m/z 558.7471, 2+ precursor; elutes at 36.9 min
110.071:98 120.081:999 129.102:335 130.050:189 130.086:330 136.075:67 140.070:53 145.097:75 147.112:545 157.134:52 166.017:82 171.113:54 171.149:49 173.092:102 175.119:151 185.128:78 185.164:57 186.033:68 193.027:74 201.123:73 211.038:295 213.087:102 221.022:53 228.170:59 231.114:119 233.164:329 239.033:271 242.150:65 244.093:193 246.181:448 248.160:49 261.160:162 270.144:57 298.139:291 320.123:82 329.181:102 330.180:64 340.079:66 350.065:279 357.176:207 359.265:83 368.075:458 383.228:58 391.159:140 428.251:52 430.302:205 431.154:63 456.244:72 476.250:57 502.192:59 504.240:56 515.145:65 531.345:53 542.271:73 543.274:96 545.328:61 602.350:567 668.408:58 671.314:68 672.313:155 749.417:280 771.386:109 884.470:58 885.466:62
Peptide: C(+47.98)SEFGDAIVK
Match confidence: 85%
Could also be: something unlisted (15%)
Mods: trioxidation on C1 | Precursor mass error: -0.8 ppm | Share of listed intensity explained: 63% | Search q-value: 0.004 | Precursor neutral mass: 1115.480 Da
Peak assignments:
120.081: imm(F)
602.350: y6
147.112: y1
368.075: b3
246.181: y2
129.102: y1-H2O
130.086: y1-NH3
211.038: a2
749.417: y7
350.065: b3-H2O
239.033: b2
357.176: internal GDAI
430.302: y4
244.093: internal GDA
391.159: internal FGDA
359.265: y3
320.123: internal FGD
185.128: internal AI
340.079: a3
515.145: b4
545.328: y5
228.170: y2-H2O
221.022: b2-H2O
157.134: internal AI-CO

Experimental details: Digest: trypsin. Run on Q Exactive, fragmented with HCD.